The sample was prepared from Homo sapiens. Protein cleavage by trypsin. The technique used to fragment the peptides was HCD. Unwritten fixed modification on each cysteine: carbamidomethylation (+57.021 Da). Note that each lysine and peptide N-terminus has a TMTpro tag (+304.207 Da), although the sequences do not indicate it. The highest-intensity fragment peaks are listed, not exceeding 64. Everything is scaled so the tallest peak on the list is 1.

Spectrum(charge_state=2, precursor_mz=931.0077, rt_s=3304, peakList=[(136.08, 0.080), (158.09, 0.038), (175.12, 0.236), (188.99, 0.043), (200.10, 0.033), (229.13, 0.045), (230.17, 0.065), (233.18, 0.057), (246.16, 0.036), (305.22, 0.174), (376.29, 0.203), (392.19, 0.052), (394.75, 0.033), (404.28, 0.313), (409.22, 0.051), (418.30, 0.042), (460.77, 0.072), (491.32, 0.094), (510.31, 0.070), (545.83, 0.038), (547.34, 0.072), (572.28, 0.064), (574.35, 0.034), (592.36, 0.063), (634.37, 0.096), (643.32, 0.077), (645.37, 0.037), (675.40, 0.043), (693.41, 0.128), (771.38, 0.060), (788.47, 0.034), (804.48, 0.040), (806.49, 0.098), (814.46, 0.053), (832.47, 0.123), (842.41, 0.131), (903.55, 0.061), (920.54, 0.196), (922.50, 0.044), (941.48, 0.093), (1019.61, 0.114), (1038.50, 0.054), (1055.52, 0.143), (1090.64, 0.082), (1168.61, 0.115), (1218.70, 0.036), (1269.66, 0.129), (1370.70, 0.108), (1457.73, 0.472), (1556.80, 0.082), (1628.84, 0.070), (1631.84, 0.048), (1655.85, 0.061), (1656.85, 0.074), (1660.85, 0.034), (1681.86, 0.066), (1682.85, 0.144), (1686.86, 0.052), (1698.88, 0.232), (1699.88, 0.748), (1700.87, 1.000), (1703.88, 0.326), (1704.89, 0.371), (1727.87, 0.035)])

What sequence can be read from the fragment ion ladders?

With m/z 931.0077 and charge 2+, the precursor has a neutral mass of 1860.001 Da.

We read the y series from the C-terminus, starting from water plus a proton (19.018):
y1 175.12: +156.10 = R
y2 246.16: +71.04 = A
y3 409.22: +163.06 = Y
y4 572.28: +163.06 = Y
y5 643.32: +71.04 = A
y6 771.38: +128.06 = Q
y7 842.41: +71.03 = A
y8 941.48: +99.07 = V
y9 1055.52: +114.04 = N
y10 1168.61: +113.09 = L/I
y11 1269.66: +101.05 = T
y12 1370.70: +101.04 = T
y13 1457.73: +87.03 = S
Going from the last y ion to the whole peptide (MH+): 403.28 = V with the terminal +304.21

b-ion ladder, read starting at the N-terminus, from a single proton (1.007):
b1 404.28: +403.27 = V with the terminal +304.21
b2 491.32: +87.04 = S
b3 592.36: +101.04 = T
b4 693.41: +101.05 = T
b5 806.49: +113.08 = L/I
b6 920.54: +114.05 = N
b7 1019.61: +99.07 = V
b8 1090.64: +71.03 = A
b9 1218.70: +128.06 = Q

VSTTLNVAQAYYAR is the matched peptide, and its calculated mass is 1860.007 Da. The ladders do not distinguish L from I.

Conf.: 0.99
Assignments:
175.12	y1
246.16	y2
409.22	y3
572.28	y4
643.32	y5
771.38	y6
842.41	y7
941.48	y8
1055.52	y9
1168.61	y10
1269.66	y11
1370.70	y12
1457.73	y13
404.28	b1
491.32	b2
592.36	b3
693.41	b4
806.49	b5
920.54	b6
1019.61	b7
1090.64	b8
1218.70	b9
158.09	y1-NH3
229.13	y2-NH3
392.19	y3-NH3
1038.50	y9-NH3
574.35	b3-H2O
675.40	b4-H2O
376.29	a1
922.50	parent-NH3 2+
200.10	AQ internal
136.08	imm. Y
305.22	tag ion